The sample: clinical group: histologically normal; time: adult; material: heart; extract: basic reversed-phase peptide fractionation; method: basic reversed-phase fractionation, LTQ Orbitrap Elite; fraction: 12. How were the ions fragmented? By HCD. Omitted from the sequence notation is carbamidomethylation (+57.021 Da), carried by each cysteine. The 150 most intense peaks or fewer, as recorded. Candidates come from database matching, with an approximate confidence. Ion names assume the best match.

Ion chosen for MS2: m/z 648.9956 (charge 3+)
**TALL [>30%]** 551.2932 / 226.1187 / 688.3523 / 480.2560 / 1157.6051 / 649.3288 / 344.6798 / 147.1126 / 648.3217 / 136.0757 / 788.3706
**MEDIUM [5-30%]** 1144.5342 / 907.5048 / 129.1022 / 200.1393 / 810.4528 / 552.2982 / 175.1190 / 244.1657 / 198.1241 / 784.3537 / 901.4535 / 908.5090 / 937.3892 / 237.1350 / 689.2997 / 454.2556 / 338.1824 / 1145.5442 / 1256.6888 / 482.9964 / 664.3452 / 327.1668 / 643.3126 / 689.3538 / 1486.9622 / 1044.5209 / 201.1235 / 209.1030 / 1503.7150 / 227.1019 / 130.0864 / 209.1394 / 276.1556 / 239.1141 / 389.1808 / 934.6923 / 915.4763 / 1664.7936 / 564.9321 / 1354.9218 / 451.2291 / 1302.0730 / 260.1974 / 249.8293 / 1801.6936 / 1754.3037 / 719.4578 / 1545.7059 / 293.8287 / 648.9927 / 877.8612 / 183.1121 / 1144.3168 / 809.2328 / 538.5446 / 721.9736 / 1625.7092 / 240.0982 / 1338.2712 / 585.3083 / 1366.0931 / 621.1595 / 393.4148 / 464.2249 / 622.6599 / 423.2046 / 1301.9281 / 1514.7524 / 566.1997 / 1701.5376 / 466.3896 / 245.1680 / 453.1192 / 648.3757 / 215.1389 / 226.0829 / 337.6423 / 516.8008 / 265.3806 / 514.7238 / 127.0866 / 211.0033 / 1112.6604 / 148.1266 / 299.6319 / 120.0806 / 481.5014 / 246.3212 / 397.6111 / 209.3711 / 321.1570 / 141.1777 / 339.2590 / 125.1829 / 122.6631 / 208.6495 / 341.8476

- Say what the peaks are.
  136.0757 [immonium Y], 175.1190 [y1], 226.0829 [b2], 321.1570 [y2-NH3], 327.1668 [internal PQT], 338.1824 [y2], 344.6798 [y6++], 451.2291 [b8++], 464.2249 [internal PQTH], 480.2560 [y4], 551.2932 [y5], 552.2982 [y5 isotope], 643.3126 [precursor-NH3+++], 648.9927 [precursor+++], 688.3523 [y6], 689.2997 [b6], 689.3538 [y6 isotope], 788.3706 [b7], 901.4535 [b8], 915.4763 [y8], 1044.5209 [y9], 1144.5342 [b10], 1145.5442 [b10 isotope], 1157.6051 [y10]

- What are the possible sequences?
  #1 (pyro)-QNPQTHVIENLHAAAYR	very high, 99%

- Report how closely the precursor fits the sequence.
  Computed m/z 648.9940, giving +2.4 ppm error.

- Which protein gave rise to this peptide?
  Cytochrome b-c1 complex subunit 2, mitochondrial (UQCRC2, P22695), residues 167 to 183.